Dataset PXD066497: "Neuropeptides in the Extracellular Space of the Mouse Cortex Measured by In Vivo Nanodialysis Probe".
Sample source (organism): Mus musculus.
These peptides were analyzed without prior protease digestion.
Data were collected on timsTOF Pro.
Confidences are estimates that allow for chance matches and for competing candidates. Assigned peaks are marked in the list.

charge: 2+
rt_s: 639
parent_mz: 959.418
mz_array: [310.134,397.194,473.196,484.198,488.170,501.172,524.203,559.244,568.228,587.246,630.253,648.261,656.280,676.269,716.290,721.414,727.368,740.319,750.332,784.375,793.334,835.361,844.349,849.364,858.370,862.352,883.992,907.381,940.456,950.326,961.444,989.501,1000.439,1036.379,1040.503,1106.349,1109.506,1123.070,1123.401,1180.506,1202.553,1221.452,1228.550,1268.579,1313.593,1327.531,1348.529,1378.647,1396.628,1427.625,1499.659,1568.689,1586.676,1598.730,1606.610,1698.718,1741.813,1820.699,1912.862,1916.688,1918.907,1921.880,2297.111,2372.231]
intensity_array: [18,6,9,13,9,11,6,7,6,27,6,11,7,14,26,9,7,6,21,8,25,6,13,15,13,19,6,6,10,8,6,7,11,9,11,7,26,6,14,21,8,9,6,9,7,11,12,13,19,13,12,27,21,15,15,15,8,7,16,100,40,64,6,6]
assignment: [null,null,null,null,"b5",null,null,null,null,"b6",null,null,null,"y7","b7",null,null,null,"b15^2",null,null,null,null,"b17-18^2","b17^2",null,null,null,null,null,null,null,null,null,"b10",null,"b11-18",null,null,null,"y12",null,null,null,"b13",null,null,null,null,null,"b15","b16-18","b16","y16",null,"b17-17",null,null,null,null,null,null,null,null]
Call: DCTPAVEKPVSDADASEPS
Estimated probability: 0.99
PTMs: none | Elemental formula: C78H124N20O34S | Theoretical neutral mass: 1916.8310 Da | Backbone bonds with an ion: 10 of 18